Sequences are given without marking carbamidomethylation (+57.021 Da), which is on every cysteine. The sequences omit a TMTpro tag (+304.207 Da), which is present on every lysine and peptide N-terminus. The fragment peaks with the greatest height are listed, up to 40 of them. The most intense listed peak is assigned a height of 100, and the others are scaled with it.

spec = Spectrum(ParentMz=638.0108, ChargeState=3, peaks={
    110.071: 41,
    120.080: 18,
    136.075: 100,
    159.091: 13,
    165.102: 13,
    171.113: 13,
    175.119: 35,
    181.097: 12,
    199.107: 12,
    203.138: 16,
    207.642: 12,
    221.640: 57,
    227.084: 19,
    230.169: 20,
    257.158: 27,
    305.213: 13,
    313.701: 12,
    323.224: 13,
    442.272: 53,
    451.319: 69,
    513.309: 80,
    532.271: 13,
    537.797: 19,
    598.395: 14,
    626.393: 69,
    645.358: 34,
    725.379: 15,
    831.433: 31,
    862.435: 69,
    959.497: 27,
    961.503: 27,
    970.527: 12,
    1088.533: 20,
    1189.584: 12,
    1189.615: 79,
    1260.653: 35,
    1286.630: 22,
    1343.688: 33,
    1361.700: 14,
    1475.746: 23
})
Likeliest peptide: HALPTEQWLEIDR - 0.99
Modifications: only the fixed ones; Elemental formula: C80[13C]7H135N21[15N]2O25; Theoretical neutral mass: 1911.0175 Da; Precursor mass error: -3.6 ppm; Matched intensity: 50%; Bond coverage: 10 of 12; Observed mass: 1911.011 Da; Stretches of unproven order: E10-D12
Explained peaks:
  175.119 y1
  532.271 y4
  645.358 y5
  831.433 y6
  959.497 y7
  1088.533 y8
  1189.584 y9
  1286.630 y10
  442.272 b1
  221.640 b1++
  513.309 b2
  257.158 b2++
  626.393 b3
  313.701 b3++
  598.395 a3
  171.113 int PT-CO
  181.097 int PT-H2O
  199.107 int PT
  110.071 Imm-H
  159.091 Imm-W
  305.213 cleaved tag

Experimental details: Peptides were generated by digestion with trypsin. Instrument used: Orbitrap Exploris 480. The software merged each recognised isotope cluster into one peak at charge 1.